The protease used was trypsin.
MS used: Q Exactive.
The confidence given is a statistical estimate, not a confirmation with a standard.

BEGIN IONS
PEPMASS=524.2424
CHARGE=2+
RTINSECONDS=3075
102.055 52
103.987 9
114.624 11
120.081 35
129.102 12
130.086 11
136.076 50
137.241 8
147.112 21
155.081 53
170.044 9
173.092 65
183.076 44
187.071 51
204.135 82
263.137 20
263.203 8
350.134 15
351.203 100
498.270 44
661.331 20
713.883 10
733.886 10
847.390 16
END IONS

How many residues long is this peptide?
9 amino acid residues.

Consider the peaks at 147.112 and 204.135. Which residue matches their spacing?
The separation is 57.023, consistent with glycine (G) at residue mass 57.021.

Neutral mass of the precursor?
From (m/z − 1.00728) × 2 we get 1046.470 Da.

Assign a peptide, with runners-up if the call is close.
  EAGEYFFGK: 99%

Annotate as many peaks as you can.
y3 351.203 | y2 204.135 | a2 173.092 | a1 102.055 | GE internal 187.071 | Y immonium 136.076 | y4 498.270 | b2-H2O 183.076 | F immonium 120.081 | y1 147.112 | y5 661.331 | y7 847.390 | GEY internal 350.134 | y1-H2O 129.102 | y1-NH3 130.086

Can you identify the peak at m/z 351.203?
Identity of m/z 351.203: y3 - the last 3 residues (FGK), charge 1+.

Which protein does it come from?
Cytochrome c oxidase subunit 2 (BKP66_02030, A0AAP7TCP2), residues 208 to 216; the same sequence is also encoded elsewhere (other genes: 1).